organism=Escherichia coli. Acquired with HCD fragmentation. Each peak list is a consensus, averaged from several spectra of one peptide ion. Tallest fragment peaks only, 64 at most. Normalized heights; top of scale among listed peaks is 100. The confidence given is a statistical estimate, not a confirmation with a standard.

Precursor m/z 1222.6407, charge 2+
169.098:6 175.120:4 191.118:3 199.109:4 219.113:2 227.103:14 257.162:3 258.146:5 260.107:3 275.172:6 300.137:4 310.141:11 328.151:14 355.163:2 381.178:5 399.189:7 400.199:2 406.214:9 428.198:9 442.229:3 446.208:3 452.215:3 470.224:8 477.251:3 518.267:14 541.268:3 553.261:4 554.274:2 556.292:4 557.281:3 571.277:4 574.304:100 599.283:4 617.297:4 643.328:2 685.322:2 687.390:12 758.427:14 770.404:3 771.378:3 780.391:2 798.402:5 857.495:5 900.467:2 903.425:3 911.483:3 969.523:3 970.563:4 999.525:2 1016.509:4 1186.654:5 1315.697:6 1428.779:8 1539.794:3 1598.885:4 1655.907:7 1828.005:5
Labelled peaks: 169.10 is int PA | 191.12 is a2 | 199.11 is int PE-CO | 219.11 is b2 | 227.10 is int PE | 257.16 is y2-H2O | 258.15 is y2-NH3 | 260.11 is int MQ | 275.17 is y2 | 300.14 is int PAM | 310.14 is int PET-H2O | 328.15 is int PET | 399.19 is int PETA | 400.20 is int PETA iso1 | 406.21 is y3 | 428.20 is int PAMQ | 470.22 is int PETAA | 477.25 is y4 | 557.28 is y5-NH3 | 571.28 is int PETAAT | 574.30 is y5 | 599.28 is b6-H2O | 617.30 is b6 | 687.39 is y6 | 758.43 is y7 | 857.50 is y8 | 903.43 is b10 | 1016.51 is b11 | 1186.65 is y11 | 1315.70 is y12 | 1428.78 is y13 | 1598.89 is y15 | 1655.91 is y16 | 1828.01 is y18
Matches:
#1 AFPETAATGGIIESELVAIPAMQK - near certain
Formula: C109H178N26O35S; Theoretical neutral mass: 2443.2669 Da; Share of listed intensity explained: 79%; Cleavages seen: 15 of 23; Protein match: D-serine dehydratase (dsdA, P00926); Protein's organism: Escherichia coli; Order not shown by the fragments: A1-F2, P3-A6, A7-T8, S14-L16, Q23-K24